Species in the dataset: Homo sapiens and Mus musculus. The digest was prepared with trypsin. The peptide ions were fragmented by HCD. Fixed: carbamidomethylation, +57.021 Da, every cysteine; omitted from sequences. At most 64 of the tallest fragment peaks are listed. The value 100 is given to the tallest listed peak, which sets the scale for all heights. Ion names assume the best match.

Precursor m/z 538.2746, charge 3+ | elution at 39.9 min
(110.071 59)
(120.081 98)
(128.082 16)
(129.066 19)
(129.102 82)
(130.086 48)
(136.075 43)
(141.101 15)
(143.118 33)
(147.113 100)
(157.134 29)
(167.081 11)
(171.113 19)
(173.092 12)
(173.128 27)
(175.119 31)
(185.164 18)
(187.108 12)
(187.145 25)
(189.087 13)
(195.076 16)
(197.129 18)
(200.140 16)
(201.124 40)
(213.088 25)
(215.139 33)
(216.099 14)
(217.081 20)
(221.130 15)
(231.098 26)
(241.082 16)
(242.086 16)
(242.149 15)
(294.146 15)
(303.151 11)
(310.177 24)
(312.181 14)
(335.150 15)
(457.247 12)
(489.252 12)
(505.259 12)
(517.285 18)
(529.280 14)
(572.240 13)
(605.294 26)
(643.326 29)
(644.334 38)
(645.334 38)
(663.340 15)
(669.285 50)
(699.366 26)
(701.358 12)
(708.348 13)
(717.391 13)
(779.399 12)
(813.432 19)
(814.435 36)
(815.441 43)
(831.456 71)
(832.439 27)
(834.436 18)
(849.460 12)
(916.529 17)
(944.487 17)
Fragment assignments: 120.081 [imm(F)]; 129.102 [y1-18]; 130.086 [y1-17]; 136.075 [imm(Y)]; 147.113 [y1]; 294.146 [y2]; 303.151 [y5-64(2+)]; 335.150 [y5(2+)]; 517.285 [b4]; 572.240 [y4]; 605.294 [y5-64]; 669.285 [y5]; 717.391 [b6]; 813.432 [b7-18]; 814.435 [b7-17]; 831.456 [b7]
Putative IDs:
1. NRVFISNIPYDM(ox)K (confidence 0.99)
Monoisotopic mass: 1611.8079 Da
Bond coverage: 7 of 12
Stretches of unproven order: N1-F4, I5-S6, Y10-D11